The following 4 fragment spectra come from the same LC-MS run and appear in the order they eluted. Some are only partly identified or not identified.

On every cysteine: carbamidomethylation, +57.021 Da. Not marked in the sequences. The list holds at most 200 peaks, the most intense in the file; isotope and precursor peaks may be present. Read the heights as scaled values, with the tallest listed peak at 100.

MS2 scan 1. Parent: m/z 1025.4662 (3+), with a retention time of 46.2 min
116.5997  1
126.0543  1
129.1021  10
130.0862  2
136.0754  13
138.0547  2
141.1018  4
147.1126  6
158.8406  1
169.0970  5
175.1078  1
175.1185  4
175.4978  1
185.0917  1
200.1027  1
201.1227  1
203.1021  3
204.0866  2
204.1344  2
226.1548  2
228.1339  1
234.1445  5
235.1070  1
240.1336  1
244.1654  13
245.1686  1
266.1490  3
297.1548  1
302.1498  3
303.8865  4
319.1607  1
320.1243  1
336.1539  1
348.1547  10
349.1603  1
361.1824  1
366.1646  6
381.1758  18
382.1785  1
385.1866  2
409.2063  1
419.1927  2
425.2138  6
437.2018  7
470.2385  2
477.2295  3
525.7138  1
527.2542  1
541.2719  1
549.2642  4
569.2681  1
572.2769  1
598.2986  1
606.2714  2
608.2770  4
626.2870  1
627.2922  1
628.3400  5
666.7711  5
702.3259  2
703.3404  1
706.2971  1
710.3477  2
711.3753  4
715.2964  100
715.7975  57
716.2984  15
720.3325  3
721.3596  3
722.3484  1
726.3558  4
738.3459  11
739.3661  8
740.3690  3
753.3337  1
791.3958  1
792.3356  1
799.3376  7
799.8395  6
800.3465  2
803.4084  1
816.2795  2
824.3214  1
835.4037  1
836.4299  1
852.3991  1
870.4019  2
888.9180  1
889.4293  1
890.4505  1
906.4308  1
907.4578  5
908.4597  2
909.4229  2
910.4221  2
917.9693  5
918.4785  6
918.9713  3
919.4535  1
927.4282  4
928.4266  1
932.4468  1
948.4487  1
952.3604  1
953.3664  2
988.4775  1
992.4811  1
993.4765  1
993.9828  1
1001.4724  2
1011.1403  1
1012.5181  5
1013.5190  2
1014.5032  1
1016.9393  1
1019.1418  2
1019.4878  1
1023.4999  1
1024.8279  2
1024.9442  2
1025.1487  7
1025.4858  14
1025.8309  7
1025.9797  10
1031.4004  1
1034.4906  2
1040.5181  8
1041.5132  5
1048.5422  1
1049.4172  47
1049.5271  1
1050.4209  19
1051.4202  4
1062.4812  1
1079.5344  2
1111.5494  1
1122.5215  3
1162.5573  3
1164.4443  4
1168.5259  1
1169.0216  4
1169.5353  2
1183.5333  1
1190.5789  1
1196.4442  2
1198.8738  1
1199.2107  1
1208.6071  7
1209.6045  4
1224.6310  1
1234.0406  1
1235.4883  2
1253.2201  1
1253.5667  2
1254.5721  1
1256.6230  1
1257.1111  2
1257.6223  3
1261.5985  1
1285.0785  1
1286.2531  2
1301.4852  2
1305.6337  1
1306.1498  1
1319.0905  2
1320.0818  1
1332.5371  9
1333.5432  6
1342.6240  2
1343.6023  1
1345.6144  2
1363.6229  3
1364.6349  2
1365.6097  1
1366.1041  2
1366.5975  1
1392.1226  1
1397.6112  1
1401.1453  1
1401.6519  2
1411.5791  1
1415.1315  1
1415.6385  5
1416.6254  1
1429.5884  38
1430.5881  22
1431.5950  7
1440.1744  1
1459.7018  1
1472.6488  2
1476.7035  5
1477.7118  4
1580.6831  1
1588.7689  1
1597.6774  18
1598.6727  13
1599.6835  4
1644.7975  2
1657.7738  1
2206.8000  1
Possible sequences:
  TTYAPGFPAGAQGSGLPAPPADPCGEEGGESK selected as M+1 (99%)
Peak assignments:
129.1021 y1-H2O
130.0862 y1-NH3
136.0754 immonium Y
141.1018 int. AP-CO
147.1126 y1
169.0970 int. AP
175.1078 a2
185.0917 b2-H2O
200.1027 int. AQ
203.1021 b2
234.1445 y2
235.1070 int. YA
266.1490 int. PAP
297.1548 int. PAGA
302.1498 int. PGF
336.1539 int. TYA
348.1547 b3-H2O
349.1603 b3-H2O isotope
366.1646 b3
381.1758 int. PPAD
382.1785 int. PPAD isotope
409.2063 a4
419.1927 b4-H2O
425.2138 int. PAGAQ
437.2018 b4
470.2385 int. PGFPA
477.2295 y5
549.2642 int. PAPPAD
606.2714 y6
666.7711 y13++
706.2971 y14-H2O++
710.3477 a7
715.2964 y14++
715.7975 y14++ isotope
716.2984 y14++ 2nd isotope
720.3325 b7-H2O
738.3459 b7
792.3356 y8
799.3376 y16++
799.8395 y16++ isotope
800.3465 y16++ 2nd isotope
835.4037 b8
906.4308 b9
952.3604 y9
953.3664 y9 isotope
1031.4004 y10-H2O
1034.4906 b11
1049.4172 y10
1050.4209 y10 isotope
1051.4202 y10 2nd isotope
1162.5573 b12
1164.4443 y11
1168.5259 y25++
1169.0216 y25++ isotope
1235.4883 y12
1319.0905 y28++
1332.5371 y13
1333.5432 y13 isotope
1345.6144 b15-H2O
1363.6229 b15
1364.6349 b15 isotope
1411.5791 y14-H2O
1429.5884 y14
1430.5881 y14 isotope
1431.5950 y14 2nd isotope
1476.7035 b16
1477.7118 b16 isotope
1597.6774 y16
1598.6727 y16 isotope
1599.6835 y16 2nd isotope
1644.7975 b18

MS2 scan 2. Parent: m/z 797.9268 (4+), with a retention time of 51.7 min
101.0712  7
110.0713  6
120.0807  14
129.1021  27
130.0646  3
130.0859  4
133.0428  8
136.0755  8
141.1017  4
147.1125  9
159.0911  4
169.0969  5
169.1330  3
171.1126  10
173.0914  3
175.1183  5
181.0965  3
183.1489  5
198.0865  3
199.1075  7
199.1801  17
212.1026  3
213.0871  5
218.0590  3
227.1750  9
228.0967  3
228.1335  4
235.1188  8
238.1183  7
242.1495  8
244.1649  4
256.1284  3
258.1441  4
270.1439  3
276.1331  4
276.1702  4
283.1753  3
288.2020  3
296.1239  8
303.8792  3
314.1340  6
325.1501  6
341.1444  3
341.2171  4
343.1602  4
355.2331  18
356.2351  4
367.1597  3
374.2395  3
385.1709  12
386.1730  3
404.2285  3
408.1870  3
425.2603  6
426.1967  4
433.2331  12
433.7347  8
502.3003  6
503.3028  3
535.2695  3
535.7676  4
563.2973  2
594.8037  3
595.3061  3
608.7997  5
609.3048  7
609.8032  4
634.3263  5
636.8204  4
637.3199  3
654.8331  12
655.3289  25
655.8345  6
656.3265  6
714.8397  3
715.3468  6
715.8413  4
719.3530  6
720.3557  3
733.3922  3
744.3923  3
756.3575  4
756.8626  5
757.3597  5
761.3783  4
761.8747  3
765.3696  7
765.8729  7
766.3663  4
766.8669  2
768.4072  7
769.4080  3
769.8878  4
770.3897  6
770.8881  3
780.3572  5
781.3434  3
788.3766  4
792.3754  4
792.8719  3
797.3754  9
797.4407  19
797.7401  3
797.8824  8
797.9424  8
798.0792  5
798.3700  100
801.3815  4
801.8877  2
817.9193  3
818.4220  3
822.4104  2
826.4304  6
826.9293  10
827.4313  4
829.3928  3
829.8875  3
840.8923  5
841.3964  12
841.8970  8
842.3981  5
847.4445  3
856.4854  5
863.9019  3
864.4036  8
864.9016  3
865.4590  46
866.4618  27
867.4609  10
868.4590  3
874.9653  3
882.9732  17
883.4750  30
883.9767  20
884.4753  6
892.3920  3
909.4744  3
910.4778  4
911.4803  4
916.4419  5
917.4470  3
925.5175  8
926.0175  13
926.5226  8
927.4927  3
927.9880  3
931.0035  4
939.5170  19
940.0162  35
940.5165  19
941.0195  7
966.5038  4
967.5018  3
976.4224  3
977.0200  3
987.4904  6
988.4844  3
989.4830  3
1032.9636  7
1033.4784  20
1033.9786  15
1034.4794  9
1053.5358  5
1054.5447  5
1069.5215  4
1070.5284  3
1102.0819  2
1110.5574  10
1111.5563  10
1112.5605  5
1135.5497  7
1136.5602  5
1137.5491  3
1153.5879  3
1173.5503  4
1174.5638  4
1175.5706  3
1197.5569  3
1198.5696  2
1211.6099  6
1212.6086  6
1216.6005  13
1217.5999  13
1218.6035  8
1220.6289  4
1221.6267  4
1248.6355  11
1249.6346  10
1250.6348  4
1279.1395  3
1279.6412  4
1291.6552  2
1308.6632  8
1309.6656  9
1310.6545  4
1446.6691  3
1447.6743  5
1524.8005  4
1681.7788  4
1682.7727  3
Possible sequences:
  IIQFKPGQDRYFTLGLPTGSTPLGCYKK selected as M+3 (90%)
Peak assignments:
101.0712 immonium Q
120.0807 immonium F
129.1021 y1-H2O
130.0859 y1-NH3
133.0428 immonium C(cam)
136.0755 immonium Y
147.1125 y1
199.1801 a2
227.1750 b2
238.1183 int. PTG-H2O
256.1284 int. PTG
283.1753 int. KPG
343.1602 int. PTGS
355.2331 b3
356.2351 b3 isotope
404.2285 int. QFK
433.2331 y7++
433.7347 y7++ isotope
502.3003 b4
503.3028 b4 isotope
654.8331 y12++
655.3289 y5
656.3265 y5 isotope
719.3530 int. PLGCYK
720.3557 int. PLGCYK isotope
768.4072 y6
769.4080 y6 isotope
865.4590 y7
866.4618 y7 isotope
867.4609 y7 2nd isotope
868.4590 y7 3rd isotope
882.9732 b15++
883.4750 b15++ isotope
883.9767 b15++ 2nd isotope
884.4753 b15++ 3rd isotope
931.0035 b16-NH3++
939.5170 b16++
940.0162 b16++ isotope
940.5165 b16++ 2nd isotope
941.0195 b16++ 3rd isotope
966.5038 y8
967.5018 y8 isotope
1053.5358 y9
1054.5447 y9 isotope
1102.0819 b20-NH3++
1110.5574 y10
1111.5563 y10 isotope
1112.5605 y10 2nd isotope
1211.6099 y11
1212.6086 y11 isotope
1308.6632 y12
1309.6656 y12 isotope

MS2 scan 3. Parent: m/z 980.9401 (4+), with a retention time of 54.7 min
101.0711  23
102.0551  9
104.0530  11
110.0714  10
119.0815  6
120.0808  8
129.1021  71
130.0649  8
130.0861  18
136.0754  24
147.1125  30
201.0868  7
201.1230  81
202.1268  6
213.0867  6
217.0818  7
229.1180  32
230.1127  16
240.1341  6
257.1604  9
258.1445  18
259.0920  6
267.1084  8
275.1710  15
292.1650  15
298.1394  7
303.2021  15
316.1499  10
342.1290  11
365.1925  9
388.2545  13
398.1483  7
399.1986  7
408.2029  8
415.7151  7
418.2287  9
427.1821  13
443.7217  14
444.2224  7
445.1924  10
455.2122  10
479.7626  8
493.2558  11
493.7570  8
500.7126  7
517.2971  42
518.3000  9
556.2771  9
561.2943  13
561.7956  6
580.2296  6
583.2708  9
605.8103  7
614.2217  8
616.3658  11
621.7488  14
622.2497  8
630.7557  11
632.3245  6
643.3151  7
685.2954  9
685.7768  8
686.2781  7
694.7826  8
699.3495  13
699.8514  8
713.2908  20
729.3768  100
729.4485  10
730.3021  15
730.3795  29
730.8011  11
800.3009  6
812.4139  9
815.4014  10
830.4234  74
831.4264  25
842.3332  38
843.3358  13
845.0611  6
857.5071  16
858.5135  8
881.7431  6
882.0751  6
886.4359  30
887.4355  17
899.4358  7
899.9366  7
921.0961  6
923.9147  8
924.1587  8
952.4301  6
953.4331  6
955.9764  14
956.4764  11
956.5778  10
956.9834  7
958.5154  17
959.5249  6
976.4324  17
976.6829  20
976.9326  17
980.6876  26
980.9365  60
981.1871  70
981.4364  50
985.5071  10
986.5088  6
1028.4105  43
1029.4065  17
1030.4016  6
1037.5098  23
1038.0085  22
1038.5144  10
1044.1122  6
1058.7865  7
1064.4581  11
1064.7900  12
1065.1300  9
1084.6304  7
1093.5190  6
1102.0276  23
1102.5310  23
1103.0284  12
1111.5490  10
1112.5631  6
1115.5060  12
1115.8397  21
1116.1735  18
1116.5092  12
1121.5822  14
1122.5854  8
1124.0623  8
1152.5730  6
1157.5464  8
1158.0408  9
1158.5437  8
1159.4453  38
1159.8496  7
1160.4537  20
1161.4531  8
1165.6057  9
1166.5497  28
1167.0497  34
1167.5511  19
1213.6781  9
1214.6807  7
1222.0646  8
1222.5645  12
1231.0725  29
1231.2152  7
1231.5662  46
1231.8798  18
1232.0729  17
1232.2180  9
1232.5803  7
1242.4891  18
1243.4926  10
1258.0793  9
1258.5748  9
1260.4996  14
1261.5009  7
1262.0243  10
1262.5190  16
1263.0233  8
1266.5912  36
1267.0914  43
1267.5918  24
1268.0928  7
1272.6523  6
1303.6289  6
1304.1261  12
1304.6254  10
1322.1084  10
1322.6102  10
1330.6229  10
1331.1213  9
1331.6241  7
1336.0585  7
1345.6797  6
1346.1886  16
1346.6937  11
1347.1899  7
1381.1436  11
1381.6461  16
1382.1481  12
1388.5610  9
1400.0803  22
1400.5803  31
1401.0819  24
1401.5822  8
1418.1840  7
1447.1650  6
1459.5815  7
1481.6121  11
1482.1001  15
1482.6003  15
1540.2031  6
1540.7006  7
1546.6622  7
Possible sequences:
  DLSEMHEWMTQAEEEYLERDFEYKTPDELQK selected as M+1 (99%)
Peak assignments:
101.0711 immonium Q
102.0551 immonium E
104.0530 immonium M
110.0714 immonium H
120.0808 immonium F
129.1021 y1-H2O
130.0861 y1-NH3
136.0754 immonium Y
147.1125 y1
201.0868 int. AE
201.1230 a2
202.1268 a2 isotope
213.0867 int. PD
217.0818 int. SE
229.1180 b2
230.1127 int. TQ
257.1604 y2-H2O
258.1445 y2-NH3
259.0920 int. EE
267.1084 int. HE
275.1710 y2
292.1650 int. YK
298.1394 b3-H2O
316.1499 b3
342.1290 int. PDE
365.1925 y6++
388.2545 y3
398.1483 int. EMH
415.7151 y7++
427.1821 b4-H2O
445.1924 b4
455.2122 int. PDEL
479.7626 y8++
517.2971 y4
518.3000 y4 isotope
561.2943 y9++
561.7956 y9++ isotope
580.2296 b9++
583.2708 int. PDELQ
621.7488 b10-H2O++
622.2497 b10-H2O++ isotope
630.7557 b10++
632.3245 y5
685.2954 a6
685.7768 b11-H2O++
686.2781 b11-H2O++ isotope
694.7826 b11++
699.3495 y11++
699.8514 y11++ isotope
713.2908 b6
729.3768 y6
730.3021 b12++
730.3795 y6 isotope
730.8011 b12++ isotope
812.4139 y7-H2O
830.4234 y7
831.4264 y7 isotope
842.3332 b7
843.3358 b7 isotope
899.4358 y14++
899.9366 y14++ isotope
921.0961 y22+++
955.9764 y15++
956.4764 y15++ isotope
956.9834 y15++ 2nd isotope
958.5154 y8
959.5249 y8 isotope
976.4324 parent-NH3++++
976.6829 parent-NH3++++ isotope
976.9326 parent-NH3++++ 2nd isotope
980.6876 parent++++
980.9365 parent++++ isotope
981.1871 parent++++ 2nd isotope
981.4364 parent++++ 3rd isotope
1028.4105 b8
1029.4065 b8 isotope
1030.4016 b8 2nd isotope
1037.5098 y16++
1038.0085 y16++ isotope
1038.5144 y16++ 2nd isotope
1064.4581 b25+++
1064.7900 b25+++ isotope
1065.1300 b25+++ 2nd isotope
1093.5190 y17-NH3++
1102.0276 y17++
1102.5310 y17++ isotope
1103.0284 y17++ 2nd isotope
1115.5060 y26+++
1115.8397 y26+++ isotope
1116.1735 y26+++ 2nd isotope
1116.5092 y26+++ 3rd isotope
1121.5822 y9
1122.5854 y9 isotope
1157.5464 y18-H2O++
1158.0408 y18-H2O++ isotope
1158.5437 y18-H2O++ 2nd isotope
1159.4453 b9
1160.4537 b9 isotope
1161.4531 b9 2nd isotope
1166.5497 y18++
1167.0497 y18++ isotope
1167.5511 y18++ 2nd isotope
1222.0646 y19-H2O++
1222.5645 y19-NH3++
1231.0725 y19++
1231.2152 y29+++
1231.5662 y19++ isotope
1232.0729 y19++ 2nd isotope
1232.5803 y19++ 3rd isotope
1242.4891 b10-H2O
1243.4926 b10-H2O isotope
1258.0793 y20-NH3++
1258.5748 y20-NH3++ isotope
1260.4996 b10
1261.5009 b10 isotope
1262.0243 b20++
1262.5190 b20++ isotope
1263.0233 b20++ 2nd isotope
1266.5912 y20++
1267.0914 y20++ isotope
1267.5918 y20++ 2nd isotope
1268.0928 y20++ 3rd isotope
1322.1084 y21-NH3++
1322.6102 y21-NH3++ isotope
1330.6229 y21++
1331.1213 y21++ isotope
1331.6241 y21++ 2nd isotope
1381.1436 y22++
1381.6461 y22++ isotope
1382.1481 y22++ 2nd isotope
1388.5610 b11
1400.0803 b22++
1400.5803 b22++ isotope
1401.0819 b22++ 2nd isotope
1401.5822 b22++ 3rd isotope
1481.6121 b23++

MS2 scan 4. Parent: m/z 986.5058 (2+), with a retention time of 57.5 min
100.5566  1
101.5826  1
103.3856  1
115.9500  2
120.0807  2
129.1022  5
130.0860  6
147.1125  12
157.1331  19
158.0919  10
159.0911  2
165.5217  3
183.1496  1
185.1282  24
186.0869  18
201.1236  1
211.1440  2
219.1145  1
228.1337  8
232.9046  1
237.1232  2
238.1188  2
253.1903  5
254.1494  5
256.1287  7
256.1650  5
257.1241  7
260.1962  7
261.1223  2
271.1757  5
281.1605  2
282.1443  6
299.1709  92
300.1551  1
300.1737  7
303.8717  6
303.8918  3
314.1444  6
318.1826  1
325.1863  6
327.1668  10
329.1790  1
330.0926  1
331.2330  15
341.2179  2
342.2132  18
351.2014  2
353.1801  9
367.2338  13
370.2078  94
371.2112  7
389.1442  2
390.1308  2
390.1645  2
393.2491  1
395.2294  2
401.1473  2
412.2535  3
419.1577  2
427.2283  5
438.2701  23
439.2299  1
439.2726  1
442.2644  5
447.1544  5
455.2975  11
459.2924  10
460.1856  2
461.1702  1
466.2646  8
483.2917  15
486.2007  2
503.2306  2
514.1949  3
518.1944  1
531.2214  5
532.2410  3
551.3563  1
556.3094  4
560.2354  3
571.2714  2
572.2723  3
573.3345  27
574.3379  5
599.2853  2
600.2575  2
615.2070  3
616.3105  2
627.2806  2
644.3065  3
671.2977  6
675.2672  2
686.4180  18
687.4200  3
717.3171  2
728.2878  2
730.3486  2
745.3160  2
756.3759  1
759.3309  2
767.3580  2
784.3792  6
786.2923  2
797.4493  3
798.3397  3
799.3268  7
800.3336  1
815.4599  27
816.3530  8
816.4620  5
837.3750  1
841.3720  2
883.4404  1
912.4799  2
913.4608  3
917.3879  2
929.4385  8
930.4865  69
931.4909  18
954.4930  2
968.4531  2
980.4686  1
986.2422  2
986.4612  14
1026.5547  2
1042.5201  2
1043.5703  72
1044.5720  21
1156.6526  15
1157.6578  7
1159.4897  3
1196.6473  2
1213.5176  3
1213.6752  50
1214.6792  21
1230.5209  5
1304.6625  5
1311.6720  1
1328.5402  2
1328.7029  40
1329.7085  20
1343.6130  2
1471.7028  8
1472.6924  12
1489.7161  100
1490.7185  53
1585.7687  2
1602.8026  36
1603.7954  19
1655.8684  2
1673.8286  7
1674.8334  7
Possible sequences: no confident match

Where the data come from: Sample organism: Homo sapiens. Sample conditions: material: right atrium biopsy; clinical group: mitral valve regurgitation; fraction: 8. The protein sample was treated with trypsin for digestion. Instrument used: Q Exactive. Fragmentation used: HCD.